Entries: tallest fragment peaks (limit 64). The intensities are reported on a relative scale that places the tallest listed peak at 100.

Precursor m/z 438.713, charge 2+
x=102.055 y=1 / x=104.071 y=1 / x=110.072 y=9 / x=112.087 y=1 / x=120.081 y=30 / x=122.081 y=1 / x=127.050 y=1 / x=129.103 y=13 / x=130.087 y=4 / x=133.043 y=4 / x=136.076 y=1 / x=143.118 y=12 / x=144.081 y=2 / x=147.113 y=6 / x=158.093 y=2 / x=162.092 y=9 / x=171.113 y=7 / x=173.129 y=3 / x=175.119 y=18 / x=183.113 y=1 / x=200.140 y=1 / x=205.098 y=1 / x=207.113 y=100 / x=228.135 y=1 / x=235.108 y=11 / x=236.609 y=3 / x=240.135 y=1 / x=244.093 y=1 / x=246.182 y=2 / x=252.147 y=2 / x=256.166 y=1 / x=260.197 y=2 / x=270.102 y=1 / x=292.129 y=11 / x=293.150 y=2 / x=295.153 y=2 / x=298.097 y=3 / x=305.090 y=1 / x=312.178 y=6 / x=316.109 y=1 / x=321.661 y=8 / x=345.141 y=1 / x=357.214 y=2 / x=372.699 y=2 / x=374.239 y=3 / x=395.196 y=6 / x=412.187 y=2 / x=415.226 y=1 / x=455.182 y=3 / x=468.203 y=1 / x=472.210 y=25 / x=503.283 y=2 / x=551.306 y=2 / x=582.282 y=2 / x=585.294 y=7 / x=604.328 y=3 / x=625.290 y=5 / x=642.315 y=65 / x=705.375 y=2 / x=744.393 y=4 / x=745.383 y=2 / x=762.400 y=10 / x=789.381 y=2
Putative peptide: SFGIC[Carbamidomethyl]HR (confidence 99%)
PTMs: carbamidomethylation on C5 | Theoretical neutral mass: 875.4072 Da | Matched intensity: 78% | Backbone bonds with an ion: 6 of 6 | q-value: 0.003
Peak labels: 110.07 is H immonium, 112.09 is R-17 immonium, 120.08 is F immonium, 133.04 is C(cam) immonium, 143.12 is internal-GI-28, 158.09 is y1-17, 171.11 is internal-GI, 175.12 is y1, 205.10 is internal-FG, 207.11 is a2, 235.11 is b2, 270.10 is internal-C[Carbamidomethyl]H-28, 292.13 is b3, 293.15 is y4^2, 295.15 is y2-17, 298.10 is internal-C[Carbamidomethyl]H, 312.18 is y2, 321.66 is y5^2, 395.20 is y6^2, 455.18 is y3-17, 468.20 is internal-GIC[Carbamidomethyl]H, 472.21 is y3, 585.29 is y4, 625.29 is y5-17, 642.32 is y5, 789.38 is y6

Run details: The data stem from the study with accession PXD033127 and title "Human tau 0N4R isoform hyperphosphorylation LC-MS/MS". The sample was prepared from Homo sapiens. Recorded for this sample: material: recombinant tau 0N4R protein; genotype: wild type tau; treatment: PKA then GSK-3beta phosphorylation. The protease here was trypsin. These spectra were measured on Q Exactive.